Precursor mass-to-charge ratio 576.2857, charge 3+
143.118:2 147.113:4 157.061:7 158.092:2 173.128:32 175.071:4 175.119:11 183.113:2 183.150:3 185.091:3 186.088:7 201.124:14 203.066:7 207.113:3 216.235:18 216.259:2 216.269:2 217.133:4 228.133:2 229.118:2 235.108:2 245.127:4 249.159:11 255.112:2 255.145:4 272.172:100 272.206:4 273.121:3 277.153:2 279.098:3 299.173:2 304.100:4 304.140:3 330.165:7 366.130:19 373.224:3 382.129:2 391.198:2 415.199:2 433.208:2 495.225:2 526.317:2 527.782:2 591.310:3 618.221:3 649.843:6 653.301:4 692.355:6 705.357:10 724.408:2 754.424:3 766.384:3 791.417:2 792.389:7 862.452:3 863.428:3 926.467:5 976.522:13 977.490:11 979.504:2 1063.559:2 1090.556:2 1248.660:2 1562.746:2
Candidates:
* SDYINASPIIEHDPR (very strong)
PTMs: none
Elemental formula: C75H115N21O26
Monoisotopic mass: 1725.8322 Da
Precursor mass error: +1.8 ppm
Bond coverage: 8 of 14
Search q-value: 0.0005
Protein match: Receptor-type tyrosine-protein phosphatase-like N (PTPRN, P56722)
Residues: 762-776
Order not fixed by the main ion series: S1-D2, I4-A6, P8-I9, E11-D13
Fragment annotation:
272.172: y2
366.130: b3
976.522: y8
249.159: internal-YI-CO
175.119: y1
705.357: internal-PIIEHD
186.088: internal-NA
203.066: b2
175.071: a2
653.301: y5
255.145: y2-NH3
766.384: y6
279.098: internal-DY
185.091: internal-SP
273.121: internal-NAS
391.198: internal-YIN
158.092: y1-NH3
299.173: internal-INA
228.133: internal-IN
277.153: internal-YI
1063.559: y9

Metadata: Sample: Bos taurus. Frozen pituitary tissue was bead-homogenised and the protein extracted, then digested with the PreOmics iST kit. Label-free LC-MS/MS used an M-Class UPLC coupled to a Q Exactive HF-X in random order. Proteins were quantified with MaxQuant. Recorded for this sample: material: anterior pituitary; time: 21 weeks of age. Protease used: trypsin. Fragmentation = HCD.